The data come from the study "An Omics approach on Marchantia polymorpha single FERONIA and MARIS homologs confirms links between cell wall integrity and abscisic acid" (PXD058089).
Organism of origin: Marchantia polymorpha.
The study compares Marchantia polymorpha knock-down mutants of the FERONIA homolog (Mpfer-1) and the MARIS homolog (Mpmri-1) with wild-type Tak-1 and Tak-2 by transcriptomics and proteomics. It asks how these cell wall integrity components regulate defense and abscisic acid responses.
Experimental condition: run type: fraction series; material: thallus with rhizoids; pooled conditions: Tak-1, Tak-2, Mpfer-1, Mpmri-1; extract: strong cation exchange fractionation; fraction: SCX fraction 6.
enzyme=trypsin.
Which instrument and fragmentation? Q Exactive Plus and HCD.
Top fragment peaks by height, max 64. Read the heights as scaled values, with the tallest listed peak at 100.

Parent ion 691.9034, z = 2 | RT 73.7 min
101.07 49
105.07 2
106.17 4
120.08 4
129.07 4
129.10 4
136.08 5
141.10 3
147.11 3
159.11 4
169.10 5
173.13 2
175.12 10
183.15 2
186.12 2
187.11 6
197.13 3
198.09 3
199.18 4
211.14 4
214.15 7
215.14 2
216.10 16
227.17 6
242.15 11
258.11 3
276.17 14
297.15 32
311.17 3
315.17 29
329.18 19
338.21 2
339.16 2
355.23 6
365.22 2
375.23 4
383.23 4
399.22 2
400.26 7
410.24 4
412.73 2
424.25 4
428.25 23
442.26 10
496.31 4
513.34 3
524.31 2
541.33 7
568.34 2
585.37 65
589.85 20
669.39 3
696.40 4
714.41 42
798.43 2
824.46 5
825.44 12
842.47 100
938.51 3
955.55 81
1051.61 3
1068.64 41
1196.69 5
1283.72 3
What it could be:
1. VSQLLQEPLVTR - confident, 99%
Formula: C61H107N17O19 | Monoisotopic mass: 1381.7929 Da | Error: -0.5 ppm | Explained intensity: 92% | Bonds covered: 10 of 11
Peak annotations:
101.07: imm. Q
159.11: a_2
169.10: b_2-H2O
175.12: y_1
183.15: internal PL-CO
187.11: b_2
198.09: internal SQ-H2O
199.18: internal LL-CO
211.14: internal PL
214.15: internal QL-CO
216.10: internal SQ
227.17: internal LL
242.15: internal QL
258.11: internal QE
276.17: y_2
297.15: b_3-H2O
311.17: internal SQL-H2O
315.17: b_3
329.18: internal SQL
355.23: internal QLL
375.23: y_3
400.26: a_4
410.24: b_4-H2O
412.73: y_7-H2O++
428.25: b_4
442.26: internal SQLL
513.34: a_5
524.31: b_5-NH3
541.33: b_5
568.34: y_5-NH3
585.37: y_5
589.85: y_10-H2O++
669.39: b_6
696.40: y_6-H2O
714.41: y_6
798.43: b_7
824.46: y_7-H2O
825.44: y_7-NH3
842.47: y_7
955.55: y_8
1051.61: y_9-NH3
1068.64: y_9
1196.69: y_10
1283.72: y_11